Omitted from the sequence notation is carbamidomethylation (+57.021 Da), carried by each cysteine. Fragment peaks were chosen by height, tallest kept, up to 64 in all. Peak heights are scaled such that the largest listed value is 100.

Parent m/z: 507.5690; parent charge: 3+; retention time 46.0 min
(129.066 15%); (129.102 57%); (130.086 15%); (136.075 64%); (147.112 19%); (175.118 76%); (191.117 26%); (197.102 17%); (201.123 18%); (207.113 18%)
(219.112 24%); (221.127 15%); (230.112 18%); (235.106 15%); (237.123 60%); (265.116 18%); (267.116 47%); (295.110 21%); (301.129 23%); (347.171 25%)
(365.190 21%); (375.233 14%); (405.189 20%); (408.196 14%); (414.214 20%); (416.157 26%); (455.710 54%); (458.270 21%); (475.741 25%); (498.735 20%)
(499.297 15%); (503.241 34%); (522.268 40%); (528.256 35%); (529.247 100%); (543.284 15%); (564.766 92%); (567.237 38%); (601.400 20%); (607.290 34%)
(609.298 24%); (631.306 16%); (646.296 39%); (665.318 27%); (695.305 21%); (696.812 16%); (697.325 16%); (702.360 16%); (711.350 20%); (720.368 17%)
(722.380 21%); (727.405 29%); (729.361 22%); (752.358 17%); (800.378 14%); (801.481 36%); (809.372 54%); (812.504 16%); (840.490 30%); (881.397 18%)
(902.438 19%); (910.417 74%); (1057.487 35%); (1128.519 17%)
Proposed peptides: {"GATYAFTGSHYW(kyn)R": "fairly confident"}
PTMs: oxidation to kynurenine on W12
Chemical formula: C70H93N19O20
Theoretical neutral mass: 1519.6844 Da
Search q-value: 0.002
Protein: Hemopexin (Hpx, Q91X72)
Precursor neutral mass: 1519.685 Da
Peak assignments:
175.118,y1
365.190,y2
528.256,y3
665.318,y4
752.358,y5
809.372,y6
405.189,y6++
910.417,y7
455.710,y7++
1057.487,y8
529.247,y8++
1128.519,y9
564.766,y9++
646.296,y10++
696.812,y11++
129.066,b2
230.112,b3
191.117,int AF-CO
207.113,int YA-CO
219.112,int AF
235.106,int YA
237.123,int TY-CO
265.116,int TY
301.129,int HY
136.075,immonium Y

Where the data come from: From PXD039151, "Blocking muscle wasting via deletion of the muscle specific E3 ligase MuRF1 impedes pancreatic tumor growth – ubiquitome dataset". The sample originates from Mus musculus. Experimental condition: material: tibialis anterior muscle (pooled); extract: diGly (K-ε-GG) ubiquitin remnant peptide enrichment. The digestion used trypsin. For these measurements the instrument was Orbitrap Fusion Lumos and fragmentation was done by HCD.